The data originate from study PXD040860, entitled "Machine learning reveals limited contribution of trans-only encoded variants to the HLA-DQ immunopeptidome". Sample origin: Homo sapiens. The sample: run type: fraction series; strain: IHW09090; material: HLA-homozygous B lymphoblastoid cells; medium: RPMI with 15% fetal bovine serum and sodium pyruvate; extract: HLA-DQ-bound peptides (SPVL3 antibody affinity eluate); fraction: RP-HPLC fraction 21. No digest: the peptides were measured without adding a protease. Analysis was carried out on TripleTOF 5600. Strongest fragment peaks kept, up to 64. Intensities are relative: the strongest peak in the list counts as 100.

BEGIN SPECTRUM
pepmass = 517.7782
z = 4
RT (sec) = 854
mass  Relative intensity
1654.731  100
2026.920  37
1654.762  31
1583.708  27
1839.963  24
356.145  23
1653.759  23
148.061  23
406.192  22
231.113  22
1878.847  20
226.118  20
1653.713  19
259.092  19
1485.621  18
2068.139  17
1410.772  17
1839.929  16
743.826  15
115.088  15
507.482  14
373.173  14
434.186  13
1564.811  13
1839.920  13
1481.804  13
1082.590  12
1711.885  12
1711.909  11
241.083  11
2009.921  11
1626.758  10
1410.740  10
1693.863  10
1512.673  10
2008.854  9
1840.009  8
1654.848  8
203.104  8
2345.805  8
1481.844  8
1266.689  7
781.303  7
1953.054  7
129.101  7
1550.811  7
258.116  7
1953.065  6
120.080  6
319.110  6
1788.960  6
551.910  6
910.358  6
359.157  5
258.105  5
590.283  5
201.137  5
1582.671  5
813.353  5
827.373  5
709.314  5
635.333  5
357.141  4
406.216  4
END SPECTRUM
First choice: RKSIYRYDLASGATEQLP, probability 90%
PTMs: none
Chemical formula: C91H146N26O29
Intensity explained: 12%
Bond coverage: 7 of 17
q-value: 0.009
Protein's organism: Homo sapiens
Annotated peaks: 1082.590 -> b8, 1266.689 -> b10, 1410.740 -> b12, 1481.804 -> b13, 1564.811 -> b14-H2O, 1693.863 -> b15-H2O, 1711.885 -> b15, 1839.929 -> b16, 1953.054 -> b17